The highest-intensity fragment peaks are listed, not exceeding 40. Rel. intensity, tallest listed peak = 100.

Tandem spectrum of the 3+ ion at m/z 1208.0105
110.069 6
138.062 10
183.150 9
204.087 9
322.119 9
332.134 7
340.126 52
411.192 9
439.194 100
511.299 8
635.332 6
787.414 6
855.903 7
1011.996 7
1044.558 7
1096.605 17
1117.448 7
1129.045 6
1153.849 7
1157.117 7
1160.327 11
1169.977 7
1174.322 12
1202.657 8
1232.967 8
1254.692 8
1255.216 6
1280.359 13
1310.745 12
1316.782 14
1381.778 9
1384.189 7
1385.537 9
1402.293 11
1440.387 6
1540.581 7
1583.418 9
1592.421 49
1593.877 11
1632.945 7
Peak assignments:
1096.605 → y11
1310.745 → y13
1381.778 → y14
1402.293 → y27^2
1592.421 → y31^2
340.126 → b3
439.194 → b4
1583.418 → y31-H2O^2
1632.945 → y32-H2O^2
322.119 → b3-H2O
1254.692 → b24-H2O^2
First choice: DSHVPVLAPLPIGFAVFMVHLATIPITGTGINPAR, 60%

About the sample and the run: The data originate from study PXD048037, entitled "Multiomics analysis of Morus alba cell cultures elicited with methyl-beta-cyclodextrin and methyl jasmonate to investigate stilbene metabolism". The sample was taken from Morus alba. Sample conditions: material: suspension culture cells; extract: total protein, phenol extraction, tryptic digest; treatment: control (unelicited); time: 24 h. The proteins were cleaved with trypsin. How were the spectra acquired? On 6550 iFunnel Q-TOF LC/MS, using CID.